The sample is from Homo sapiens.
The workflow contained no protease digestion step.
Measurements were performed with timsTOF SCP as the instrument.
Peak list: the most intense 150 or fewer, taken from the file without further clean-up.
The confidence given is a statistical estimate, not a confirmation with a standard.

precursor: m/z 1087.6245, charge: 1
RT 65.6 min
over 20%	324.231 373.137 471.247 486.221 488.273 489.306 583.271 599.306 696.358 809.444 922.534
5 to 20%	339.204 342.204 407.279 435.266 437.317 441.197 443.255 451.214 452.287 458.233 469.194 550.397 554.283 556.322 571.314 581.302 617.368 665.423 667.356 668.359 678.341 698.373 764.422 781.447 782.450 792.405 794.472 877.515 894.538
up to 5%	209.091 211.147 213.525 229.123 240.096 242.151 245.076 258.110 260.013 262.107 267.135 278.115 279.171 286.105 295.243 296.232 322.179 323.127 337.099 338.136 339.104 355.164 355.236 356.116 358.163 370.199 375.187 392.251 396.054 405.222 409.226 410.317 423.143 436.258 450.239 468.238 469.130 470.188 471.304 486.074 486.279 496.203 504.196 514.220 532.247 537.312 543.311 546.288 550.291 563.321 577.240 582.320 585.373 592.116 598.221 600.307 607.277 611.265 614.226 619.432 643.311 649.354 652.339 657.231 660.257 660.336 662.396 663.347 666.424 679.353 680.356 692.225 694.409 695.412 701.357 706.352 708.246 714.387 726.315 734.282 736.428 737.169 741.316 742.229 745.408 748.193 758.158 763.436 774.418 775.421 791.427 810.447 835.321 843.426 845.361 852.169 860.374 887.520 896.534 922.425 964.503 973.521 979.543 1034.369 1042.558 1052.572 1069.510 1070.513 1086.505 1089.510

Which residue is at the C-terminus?
F (phenylalanine).

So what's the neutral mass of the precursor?
Taking the proton mass 1.00728 off the m/z and then multiplying by 1 gives 1086.617 Da.

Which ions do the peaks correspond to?
* 279.171 = y2 +IF
* 489.306 = y4 +PL
* 617.368 = y5 +Q
* 342.204 = b3 +IID
* 471.247 = b4 +E
* 599.306 = b5 +Q
* 696.358 = b6 +P
* 809.444 = b7 +L
* 922.534 = b8 +I
* 471.304 = y4-18
* 843.426 = y7-18
* 791.427 = b7-18
* 443.255 = a4
* 571.314 = a5
* 668.359 = a6
* 781.447 = a7
* 894.538 = a8
* 211.147 = int(PL)
* 229.123 = int(ID)
* 240.096 = int(EQ-18)
* 245.076 = int(DE)
* 258.110 = int(EQ)
* 324.231 = int(PLI)
* 339.204 = int(QPL)
* 355.164 = int(EQP)
* 358.163 = int(IDE)
* 373.137 = int(DEQ)
* 452.287 = int(QPLI)
* 470.188 = int(DEQP)
* 486.221 = int(IDEQ)
* 600.307 = b5+i
* 782.450 = a7+i
* 810.447 = b7+i

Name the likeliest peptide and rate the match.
{"IIDEQPLIF": 0.99}

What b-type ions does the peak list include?
b3, b4, b5, b6, b7 and b8.

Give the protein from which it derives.
LIM and senescent cell antigen-like-containing domain protein 1 (LIMS1, P48059), residues 141 to 149.

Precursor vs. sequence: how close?
Since the calculated m/z is 1087.6034, the error works out to +19.4 ppm.

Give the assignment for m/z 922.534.
The signal at m/z 922.534 is annotated b8: the first 8 residues (IIDEQPLI), charge 1+.